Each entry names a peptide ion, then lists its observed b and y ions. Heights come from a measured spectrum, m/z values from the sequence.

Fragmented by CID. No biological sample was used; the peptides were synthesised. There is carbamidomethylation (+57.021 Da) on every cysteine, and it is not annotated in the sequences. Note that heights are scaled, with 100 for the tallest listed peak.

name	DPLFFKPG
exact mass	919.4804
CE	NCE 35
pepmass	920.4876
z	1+
#Mass	Abund (%)	ion
301.187	2.0	y_3
326.171	8.0	b_3
448.255	2.0	y_4
473.239	23.0	b_4
595.324	3.0	y_5
620.308	67.0	b_5
708.408	3.0	y_6
748.403	24.0	b_6
805.461	100.0	y_7
845.456	10.0	b_7

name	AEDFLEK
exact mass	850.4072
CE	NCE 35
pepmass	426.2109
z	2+
#Mass	Abund (%)	ion
147.113	2.0	y_1
201.087	31.0	b_2
276.155	4.0	y_2
316.114	6.0	b_3
326.171	1.0	y_5 2+
389.239	5.0	y_3
390.692	5.0	y_6 2+
463.182	2.0	b_4
536.308	8.0	y_4
576.266	4.0	b_5
651.335	100.0	y_5
705.309	4.0	b_6
780.377	7.0	y_6

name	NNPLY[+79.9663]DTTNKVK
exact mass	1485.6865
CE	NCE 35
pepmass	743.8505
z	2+
#Mass	Abund (%)	ion
229.093	1.0	b_2
246.181	1.0	y_2
326.146	2.0	b_3
439.230	1.0	b_4
488.319	3.0	y_4
524.739	1.0	y_8 2+
581.281	3.0	y_9 2+
589.367	3.0	y_5
621.264	10.0	b_10 2+
629.808	100.0	y_10 2+
670.798	1.0	b_11 2+
682.260	4.0	b_5
686.829	6.0	y_11 2+
690.414	6.0	y_6
797.287	1.0	b_6
805.441	7.0	y_7
898.334	1.0	b_7
999.382	3.0	b_8
1048.471	10.0	y_8
1161.555	3.0	y_9
1241.520	2.0	b_10
1258.608	13.0	y_10
1340.588	2.0	b_11

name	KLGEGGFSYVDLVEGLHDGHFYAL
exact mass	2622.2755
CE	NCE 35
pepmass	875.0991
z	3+
#Mass	Abund (%)	ion
366.202	3.0	y_3
428.250	3.0	b_4
480.222	6.1	y_8 2+
513.271	6.1	y_4
565.275	9.1	y_10 2+
577.280	9.1	b_11 2+
629.796	3.0	y_11 2+
633.822	12.1	b_12 2+
650.330	3.0	y_5
683.356	6.1	b_13 2+
689.362	9.1	b_7
707.351	9.1	y_6
735.872	9.1	y_13 2+
747.877	15.1	b_14 2+
776.394	15.1	b_8
793.386	12.1	y_14 2+
822.378	24.2	y_7
832.930	15.1	b_16 2+
842.920	6.1	y_15 2+
901.460	18.2	b_17 2+
924.452	6.1	y_16 2+
939.457	9.1	b_9
959.437	54.5	y_8
967.968	6.1	y_17 2+
987.484	15.1	b_19 2+
1038.526	9.1	b_10
1056.013	90.9	b_20 2+
1070.013	6.1	y_19 2+
1072.521	6.1	y_9
1098.523	15.1	y_20 2+
1129.542	100.0	y_10
1153.552	24.2	b_11
1163.045	3.0	y_21 2+
1191.556	39.4	y_22 2+
1211.079	15.1	b_22 2+
1246.598	12.1	b_23 2+
1248.098	18.2	y_23 2+
1258.585	21.2	y_11
1266.636	9.1	b_12
1357.654	6.1	y_12
1365.705	6.1	b_13
1494.747	6.1	b_14
1664.853	6.1	b_16